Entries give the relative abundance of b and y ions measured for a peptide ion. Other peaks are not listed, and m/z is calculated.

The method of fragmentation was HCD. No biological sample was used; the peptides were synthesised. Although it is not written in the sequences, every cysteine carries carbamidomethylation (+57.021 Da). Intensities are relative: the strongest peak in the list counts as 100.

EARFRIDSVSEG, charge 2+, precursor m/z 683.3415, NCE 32
[201.087,2] [b2] [205.082,4] [y2] [292.114,9] [y3] [357.188,4] [b3] [387.224,2] [b6++]
[444.738,100] [b7++] [478.214,1] [y5] [488.254,8] [b8++] [537.788,5] [b9++] [581.304,9] [b10++]
[583.302,2] [y10++] [618.820,58] [y11++] [645.826,26] [b11++] [660.358,1] [b5] [862.427,2] [y8]
[1009.495,5] [y9]

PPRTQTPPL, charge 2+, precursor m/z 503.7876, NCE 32
[132.102,6] [y1] [195.113,4] [b2] [229.155,48] [y2] [290.664,4] [b5++] [326.207,100] [y3]
[341.188,26] [b6++] [351.214,3] [b3] [389.714,35] [b7++] [427.255,2] [y4] [438.240,8] [b8++]
[452.262,1] [b4] [455.261,1] [y8++] [580.320,12] [b5] [681.368,61] [b6] [778.421,3] [b7]
[812.462,3] [y7] [909.515,36] [y8]

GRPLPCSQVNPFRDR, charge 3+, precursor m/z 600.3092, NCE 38
[175.119,77] [y1] [214.130,36] [b2] [261.163,11] [b5++] [290.146,7] [y2] [311.183,2] [b3]
[341.179,7] [b6++] [345.688,14] [y5++] [384.695,5] [b7++] [402.709,4] [y6++] [424.267,37] [b4]
[448.724,7] [b8++] [452.243,4] [y7++] [498.258,4] [b9++] [559.789,9] [y9++] [639.804,7] [y10++]
[677.340,10] [b12++] [681.350,12] [b6] [688.330,100] [y11++] [690.368,10] [y5] [744.872,11] [y12++]
[755.391,6] [b13++] [768.382,14] [b7] [793.399,74] [y13++] [804.411,7] [y6] [812.904,25] [b14++]
[896.441,26] [b8] [903.480,4] [y7] [995.509,5] [b9] [1109.552,9] [b10]

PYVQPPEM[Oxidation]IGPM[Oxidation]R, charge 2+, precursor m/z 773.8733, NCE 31
[175.119,17] [y1] [261.123,62] [b2] [360.192,35] [b3] [419.207,6] [y3] [476.229,18] [y4]
[481.725,10] [y8++] [488.250,38] [b4] [585.303,90] [b5] [589.313,5] [y5] [725.347,35] [y12++]
[736.348,8] [y6] [811.398,10] [b7] [958.434,5] [b8] [962.443,100] [y8] [1071.518,6] [b9]
[1128.539,5] [b10] [1449.687,6] [y12]

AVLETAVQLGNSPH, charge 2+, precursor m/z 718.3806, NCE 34
[156.077,42] [y1] [171.113,81] [b2] [253.130,100] [y2] [284.197,35] [b3] [340.162,24] [y3]
[413.239,9] [b4] [454.204,13] [y4] [511.226,54] [y5] [514.287,9] [b5] [585.324,8] [b6]
[624.310,39] [y6] [684.393,3] [b7] [752.369,14] [y7] [851.437,22] [y8] [922.474,13] [y9]
[1023.522,19] [y10] [1152.564,9] [y11] [1265.648,5] [y12]

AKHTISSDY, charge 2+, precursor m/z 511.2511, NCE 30
[182.081,94] [y1] [200.139,13] [b2] [297.108,52] [y2] [319.685,3] [b6++] [337.198,9] [b3]
[363.201,5] [b7++] [384.140,8] [y3] [420.714,100] [b8++] [438.246,17] [b4] [471.172,13] [y4]
[475.733,6] [y8++] [551.330,25] [b5] [584.256,4] [y5] [638.362,12] [b6] [685.304,2] [y6]
[725.394,11] [b7] [840.421,48] [b8]

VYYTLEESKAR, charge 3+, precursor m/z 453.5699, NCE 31
[175.119,14] [y1] [246.156,11] [y2] [263.139,26] [b2] [360.188,30] [y6++] [374.251,7] [y3]
[416.730,44] [y7++] [461.283,35] [y4] [467.254,62] [y8++] [548.785,85] [y9++] [590.326,60] [y5]
[630.317,25] [y10++] [719.368,100] [y6] [832.452,98] [y7] [933.500,77] [y8] [1096.563,4] [y9]

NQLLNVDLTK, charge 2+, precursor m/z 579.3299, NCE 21
[147.113,4] [y1] [243.109,100] [b2] [248.160,7] [y2] [356.193,45] [b3] [361.245,5] [y3]
[458.279,1] [y8++] [469.277,11] [b4] [476.271,11] [y4] [522.308,7] [y9++] [575.340,8] [y5]
[583.320,2] [b5] [682.388,3] [b6] [689.383,32] [y6] [802.467,50] [y7] [915.551,63] [y8]

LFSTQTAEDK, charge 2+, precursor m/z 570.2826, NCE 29
[147.113,3] [y1] [261.160,23] [b2] [262.140,6] [y2] [348.192,3] [b3] [391.182,4] [y3]
[462.219,7] [y4] [513.741,2] [y9++] [563.267,13] [y5] [691.326,7] [y6] [792.373,14] [y7]
[879.405,100] [y8] [1026.474,18] [y9]

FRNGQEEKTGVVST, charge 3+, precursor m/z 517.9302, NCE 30
[120.066,90] [y1] [207.098,92] [y2] [302.154,3] [b5++] [304.177,10] [b2] [306.166,2] [y3]
[366.675,2] [b6++] [418.220,5] [b3] [475.241,5] [b4] [495.244,10] [b8++] [545.767,10] [b9++]
[574.278,23] [b10++] [603.300,24] [b5] [623.812,100] [b11++] [624.807,15] [y12++] [673.347,60] [b12++]
[702.857,7] [y13++] [716.863,16] [b13++] [732.342,24] [b6] [820.441,3] [y8] [861.385,42] [b7]
[989.480,16] [b8] [1090.528,3] [b9]